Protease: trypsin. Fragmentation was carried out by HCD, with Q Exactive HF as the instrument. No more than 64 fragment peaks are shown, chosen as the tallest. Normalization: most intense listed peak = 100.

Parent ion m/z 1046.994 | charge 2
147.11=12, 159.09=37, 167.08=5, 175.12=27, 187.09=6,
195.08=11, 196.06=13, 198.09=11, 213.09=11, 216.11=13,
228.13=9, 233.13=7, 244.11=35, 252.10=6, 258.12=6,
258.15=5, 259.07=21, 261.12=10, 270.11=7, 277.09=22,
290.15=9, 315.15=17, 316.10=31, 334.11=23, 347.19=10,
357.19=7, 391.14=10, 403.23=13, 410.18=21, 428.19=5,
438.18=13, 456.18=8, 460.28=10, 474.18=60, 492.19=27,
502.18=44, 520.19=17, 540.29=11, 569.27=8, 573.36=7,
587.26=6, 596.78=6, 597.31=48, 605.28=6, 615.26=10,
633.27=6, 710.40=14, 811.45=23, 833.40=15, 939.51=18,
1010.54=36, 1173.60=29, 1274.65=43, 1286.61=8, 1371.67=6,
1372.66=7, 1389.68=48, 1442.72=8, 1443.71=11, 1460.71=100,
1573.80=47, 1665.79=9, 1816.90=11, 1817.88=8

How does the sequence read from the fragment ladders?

Precursor record: m/z 1046.994 | charge 2+ | neutral mass 2091.973 Da.

y series, C-terminal residue first, counted from water plus a proton (19.018):
y1 175.12: +156.10 = R
y2 290.15: +115.03 = D
y3 403.23: +113.08 = L/I
y4 540.29: +137.06 = H
y5 597.31: +57.02 = G
y6 710.40: +113.09 = L/I
y7 811.45: +101.05 = T
y8 939.51: +128.06 = Q
y9 1010.54: +71.03 = A
y10 1173.60: +163.06 = Y
y11 1274.65: +101.05 = T
y12 1389.68: +115.03 = D
y13 1460.71: +71.03 = A
y14 1573.80: +113.09 = L/I
y16 1816.90: +243.10 = a gap that may be D + Q, or E + N, or G + W (this step gives no order)
The whole peptide (MH+) lies 276.08 above the last y ion, matching a gap that may be E + M(+15.99) (this step gives no order)

b ladder from the N-terminus, baseline proton = 1.007:
b2 277.09: +276.08 = a gap that may be E + M(+15.99) (this step gives no order)
b3 334.11: +57.02 = G
b4 520.19: +186.08 = W
b5 633.27: +113.08 = L/I

Putting the steps together: {276.08}GWLADTYAQTLGHLDR. This is not a full sequence. L is written for L/I.

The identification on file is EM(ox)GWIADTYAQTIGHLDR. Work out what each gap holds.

EM(ox) accounts for the 276.08 gap (calc. 276.078).
Total: 2091.968 Da calculated, 2091.973 Da from the precursor.

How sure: confident
Annotation: y13 = 1460.71; y5 = 597.31; y12 = 1389.68; y14 = 1573.80; b4-H2O = 502.18; y11 = 1274.65; W immonium = 159.09; y9 = 1010.54; internal-GW = 244.11; b3-H2O = 316.10; y10 = 1173.60; y1 = 175.12; a4 = 492.19; b3 = 334.11; y7 = 811.45; b2 = 277.09; b2-H2O = 259.07; y8 = 939.51; b4 = 520.19; y6 = 710.40; y3 = 403.23; internal-GW-CO = 216.11; y16 = 1816.90; y4 = 540.29; b2-CH4SO = 213.09; internal-M(ox)GW = 391.14; b5-H2O = 615.26; y2 = 290.15; y13-H2O = 1442.72; b5-CH4SO = 569.27; internal-GWI = 357.19; b3-CH4SO = 270.11; y12-NH3 = 1372.66; y12-H2O = 1371.67; a5 = 605.28; b5 = 633.27